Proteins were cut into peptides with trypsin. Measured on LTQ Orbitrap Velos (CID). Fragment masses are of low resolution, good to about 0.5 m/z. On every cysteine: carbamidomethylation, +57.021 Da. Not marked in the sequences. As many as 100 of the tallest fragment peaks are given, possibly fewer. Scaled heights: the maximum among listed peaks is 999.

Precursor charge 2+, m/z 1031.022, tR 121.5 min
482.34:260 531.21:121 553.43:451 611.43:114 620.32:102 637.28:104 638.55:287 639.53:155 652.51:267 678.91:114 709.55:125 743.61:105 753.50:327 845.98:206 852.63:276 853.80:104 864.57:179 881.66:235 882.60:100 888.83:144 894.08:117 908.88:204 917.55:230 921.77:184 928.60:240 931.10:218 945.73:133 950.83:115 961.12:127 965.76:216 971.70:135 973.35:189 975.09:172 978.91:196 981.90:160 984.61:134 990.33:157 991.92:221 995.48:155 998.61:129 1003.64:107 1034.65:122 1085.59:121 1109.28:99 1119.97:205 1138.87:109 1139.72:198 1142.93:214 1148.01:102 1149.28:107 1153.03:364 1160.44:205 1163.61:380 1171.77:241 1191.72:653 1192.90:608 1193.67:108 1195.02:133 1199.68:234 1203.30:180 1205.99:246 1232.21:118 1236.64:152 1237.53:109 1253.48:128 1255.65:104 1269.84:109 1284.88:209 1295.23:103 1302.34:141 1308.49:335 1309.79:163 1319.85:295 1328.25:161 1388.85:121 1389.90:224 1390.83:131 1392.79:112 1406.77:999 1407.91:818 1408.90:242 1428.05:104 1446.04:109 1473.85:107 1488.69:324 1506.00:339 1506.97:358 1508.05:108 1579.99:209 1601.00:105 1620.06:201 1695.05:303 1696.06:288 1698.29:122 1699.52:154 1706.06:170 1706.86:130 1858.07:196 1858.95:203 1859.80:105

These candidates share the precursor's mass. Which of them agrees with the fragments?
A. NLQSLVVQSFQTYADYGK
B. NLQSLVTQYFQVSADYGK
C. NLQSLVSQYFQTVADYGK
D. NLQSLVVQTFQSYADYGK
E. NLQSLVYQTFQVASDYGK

C; NLQSLVSQYFQTVADYGK. Tally of matched b and y ions: 13 for A, 12 for B, 16 for C, 13 for D and 11 for E.

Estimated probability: 0.99
Fragment matches:
- 482.34: y4
- 553.43: y5 +A
- 652.51: y6 +V
- 753.50: y7 +T
- 881.66: y8 +Q
- 1191.72: y10 +YF
- 1319.85: y11 +Q
- 1406.77: y12 +S
- 1506.00: y13 +V
- 1706.06: y15 +SL
- 1579.99: b14
- 1695.05: b15 +D
- 1858.07: b16 +Y
- 864.57: y8-NH3
- 1601.00: y14-H2O
- 638.55: b6-NH3
- 852.63: b8-H2O
- 1392.79: b12-NH3
- 639.53: b6-NH3 M+1
- 853.80: b8-H2O M+1
- 882.60: y8 M+1
- 1192.90: y10 M+1
- 1407.91: y12 M+1
- 1506.97: y13 M+1
- 1696.06: b15 M+1
- 1706.86: y15 M+1
- 1858.95: b16 M+1